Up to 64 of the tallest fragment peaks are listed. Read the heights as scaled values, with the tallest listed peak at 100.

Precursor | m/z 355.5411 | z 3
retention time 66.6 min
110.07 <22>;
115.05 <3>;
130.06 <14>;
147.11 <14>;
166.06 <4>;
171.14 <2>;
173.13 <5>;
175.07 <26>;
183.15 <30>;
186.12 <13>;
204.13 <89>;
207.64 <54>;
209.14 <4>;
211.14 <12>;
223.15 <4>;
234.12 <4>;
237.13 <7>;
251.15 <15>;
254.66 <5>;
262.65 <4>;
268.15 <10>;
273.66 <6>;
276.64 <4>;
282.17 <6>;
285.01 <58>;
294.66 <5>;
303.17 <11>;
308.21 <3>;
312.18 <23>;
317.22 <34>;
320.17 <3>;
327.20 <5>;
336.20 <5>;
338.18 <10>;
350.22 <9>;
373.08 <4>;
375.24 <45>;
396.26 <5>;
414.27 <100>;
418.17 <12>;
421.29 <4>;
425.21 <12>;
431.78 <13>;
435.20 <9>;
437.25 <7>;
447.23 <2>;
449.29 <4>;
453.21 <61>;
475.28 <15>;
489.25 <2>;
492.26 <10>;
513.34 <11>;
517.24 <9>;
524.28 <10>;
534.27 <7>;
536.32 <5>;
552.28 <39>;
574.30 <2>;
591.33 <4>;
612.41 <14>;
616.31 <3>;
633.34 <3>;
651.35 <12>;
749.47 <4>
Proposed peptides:
* DSLHVVPLGK	about even, 50%
* DSLHVVPIGK	about even, 50%
Observed mass: 1063.601 Da
Peaks accounted for under the best match: y1 (147.11) | y2 (204.13) | y3 (317.22) | y4 (414.27) | y4²⁺ (207.64) | y5 (513.34) | y6 (612.41) | y7 (749.47) | y7²⁺ (375.24) | y8²⁺ (431.78) | b4 (453.21) | b5 (552.28) | b5²⁺ (276.64) | b6 (651.35) | y2-H2O (186.12) | y4-H2O (396.26) | b4-H2O (435.20) | b5-H2O (534.27) | b6-H2O (633.34) | a2 (175.07) | a4 (425.21) | a5 (524.28) | PL-CO internal (183.15) | HV-CO internal (209.14) | PL internal (211.14) | LH-CO internal (223.15) | HV internal (237.13) | LH internal (251.15) | HVV internal (336.20) | LHV internal (350.22) | SLHV internal (437.25) | LHVV internal (449.29) | imm(H) (110.07)

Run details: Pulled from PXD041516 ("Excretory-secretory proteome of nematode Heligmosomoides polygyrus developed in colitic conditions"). The sample derives from Heligmosomoides polygyrus bakeri. Sample conditions: material: excretory-secretory products; time: L4 stage (6 days post infection). Digest: trypsin. Instrument of acquisition: LTQ Orbitrap Elite.